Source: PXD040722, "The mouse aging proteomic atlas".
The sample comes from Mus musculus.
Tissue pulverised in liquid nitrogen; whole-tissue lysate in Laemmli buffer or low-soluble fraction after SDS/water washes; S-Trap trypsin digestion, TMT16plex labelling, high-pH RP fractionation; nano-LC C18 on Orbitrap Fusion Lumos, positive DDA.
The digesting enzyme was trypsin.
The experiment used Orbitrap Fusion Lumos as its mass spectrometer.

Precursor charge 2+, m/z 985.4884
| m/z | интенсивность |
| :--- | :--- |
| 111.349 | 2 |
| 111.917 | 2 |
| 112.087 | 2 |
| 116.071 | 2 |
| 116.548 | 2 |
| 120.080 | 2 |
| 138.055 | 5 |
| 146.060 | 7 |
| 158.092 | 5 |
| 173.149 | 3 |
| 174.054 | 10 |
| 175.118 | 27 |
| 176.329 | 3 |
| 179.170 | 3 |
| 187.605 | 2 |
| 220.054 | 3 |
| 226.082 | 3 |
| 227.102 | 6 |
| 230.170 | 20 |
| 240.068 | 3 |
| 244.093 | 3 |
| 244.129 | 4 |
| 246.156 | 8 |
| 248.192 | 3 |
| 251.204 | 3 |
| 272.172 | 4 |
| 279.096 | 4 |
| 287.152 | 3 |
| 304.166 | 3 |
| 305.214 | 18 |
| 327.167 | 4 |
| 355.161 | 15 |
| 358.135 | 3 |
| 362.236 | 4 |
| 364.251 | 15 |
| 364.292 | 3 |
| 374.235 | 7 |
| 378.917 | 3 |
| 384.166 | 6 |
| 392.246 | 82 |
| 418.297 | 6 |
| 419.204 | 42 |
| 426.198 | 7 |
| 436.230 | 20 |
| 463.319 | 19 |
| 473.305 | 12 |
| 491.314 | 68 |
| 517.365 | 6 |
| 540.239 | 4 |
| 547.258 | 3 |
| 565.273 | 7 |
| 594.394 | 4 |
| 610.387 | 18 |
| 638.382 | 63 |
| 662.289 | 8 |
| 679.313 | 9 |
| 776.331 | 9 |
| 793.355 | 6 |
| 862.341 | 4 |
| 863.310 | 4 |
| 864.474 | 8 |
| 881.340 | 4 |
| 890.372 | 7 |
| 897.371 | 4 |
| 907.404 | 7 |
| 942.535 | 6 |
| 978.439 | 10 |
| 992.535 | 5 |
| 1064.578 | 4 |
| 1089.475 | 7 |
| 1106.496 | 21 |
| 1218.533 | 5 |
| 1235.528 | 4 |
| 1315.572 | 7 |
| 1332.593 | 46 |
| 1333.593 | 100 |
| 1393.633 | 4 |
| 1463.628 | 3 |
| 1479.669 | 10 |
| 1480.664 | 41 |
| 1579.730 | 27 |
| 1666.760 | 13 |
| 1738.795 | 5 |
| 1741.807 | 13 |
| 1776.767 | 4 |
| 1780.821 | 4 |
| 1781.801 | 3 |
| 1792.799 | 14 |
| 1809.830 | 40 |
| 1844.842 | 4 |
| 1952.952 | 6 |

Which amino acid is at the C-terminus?
It is arginine (R).

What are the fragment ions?
112.087: imm. R-NH3 | 120.080: imm. F | 158.092: y1-NH3 | 175.118: y1 | 226.082: internal-NE-H2O | 227.102: internal-PE | 244.093: internal-NE | 246.156: y2 | 305.214: cleaved tag | 355.161: internal-PEQ | 358.135: internal-NNE | 364.251: a1 | 392.246: b1 | 419.204: y3-NH3 | 426.198: internal-PEQA | 436.230: y3 | 463.319: a2 | 473.305: b2-H2O | 491.314: b2 | 540.239: internal-PEQAN | 547.258: y4-H2O | 565.273: y4 | 610.387: a3 | 638.382: b3 | 662.289: y5-NH3 | 679.313: y5 | 776.331: y6-NH3 | 793.355: y6 | 864.474: b5 | 890.372: y7-NH3 | 907.404: y7 | 978.439: y8 | 992.535: b6 | 1089.475: y9-NH3 | 1106.496: y9 | 1235.528: y10 | 1315.572: y11-NH3 | 1332.593: y11 | 1479.669: y12

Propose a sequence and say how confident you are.
[+304.2071]-SVFPEQANNNEW[+3.9949]AR
ID confidence: highly likely, 90%

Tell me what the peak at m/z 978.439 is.
m/z 978.439 corresponds to y8, i.e. the last 8 residues (ANNNEWAR), charge 1+.

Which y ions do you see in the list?
y1, y2, y3, y4, y5, y6, y7, y8, y9, y10, y11 and y12.

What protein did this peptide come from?
26S proteasome non-ATPase regulatory subunit 3 (Psmd3, P14685), residues 270 to 283.